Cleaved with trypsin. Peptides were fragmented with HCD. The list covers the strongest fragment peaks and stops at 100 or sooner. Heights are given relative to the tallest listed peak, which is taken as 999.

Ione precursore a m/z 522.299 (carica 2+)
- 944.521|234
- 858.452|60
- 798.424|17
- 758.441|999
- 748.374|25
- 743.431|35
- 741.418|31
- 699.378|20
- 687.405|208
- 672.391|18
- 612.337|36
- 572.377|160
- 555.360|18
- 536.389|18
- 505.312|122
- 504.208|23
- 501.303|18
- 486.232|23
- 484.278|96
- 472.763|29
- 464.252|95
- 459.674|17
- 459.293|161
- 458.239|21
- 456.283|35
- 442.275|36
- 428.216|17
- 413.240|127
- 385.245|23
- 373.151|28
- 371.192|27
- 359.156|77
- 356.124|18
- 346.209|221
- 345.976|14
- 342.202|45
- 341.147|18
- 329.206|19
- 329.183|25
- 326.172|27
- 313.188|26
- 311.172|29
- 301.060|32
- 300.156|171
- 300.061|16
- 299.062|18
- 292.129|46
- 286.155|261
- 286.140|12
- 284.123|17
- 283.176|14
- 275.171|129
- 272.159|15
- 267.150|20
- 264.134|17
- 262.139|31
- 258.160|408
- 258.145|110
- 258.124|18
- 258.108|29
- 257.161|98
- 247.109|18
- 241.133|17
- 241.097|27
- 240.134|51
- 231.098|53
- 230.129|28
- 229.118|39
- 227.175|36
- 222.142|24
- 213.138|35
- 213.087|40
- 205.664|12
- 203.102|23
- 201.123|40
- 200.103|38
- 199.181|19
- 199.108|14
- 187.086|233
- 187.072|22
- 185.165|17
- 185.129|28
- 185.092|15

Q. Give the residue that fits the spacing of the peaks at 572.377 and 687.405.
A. The residue matching the gap of 115.028 is aspartate (D), residue mass 115.027.

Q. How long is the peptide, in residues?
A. Number of residues: 9.

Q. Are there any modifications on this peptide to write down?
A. No, none.

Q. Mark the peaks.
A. 275.17: y2 +QK | 346.21: y3 +A | 459.29: y4 +L | 572.38: y5 +I | 687.41: y6 +D | 758.44: y7 +A | 944.52: y8 +W | 472.76: y8^2+ | 286.16: b2 +VW | 257.16: y2-H2O | 258.15: y2-NH3 | 329.18: y3-NH3 | 741.42: y7-NH3 | 464.25: y8-NH3^2+ | 258.16: a2 | 185.13: int(LA) | 187.07: int(AD) | 199.18: int(IL-CO) | 200.10: int(AQ) | 201.12: int(DI-CO) | 227.18: int(IL) | 229.12: int(DI) | 230.13: int(WA-CO) | 258.12: int(WA) | 300.16: int(ADI) | 313.19: int(LAQ) | 342.20: int(DIL) | 373.15: int(WAD) | 413.24: int(ADIL) | 486.23: int(WADI)

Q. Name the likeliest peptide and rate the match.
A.
1. VWADILAQK (confidence 0.99)

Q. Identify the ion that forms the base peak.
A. The peak at m/z 758.441 belongs to y7, i.e. the last 7 residues (ADILAQK), charge 1+.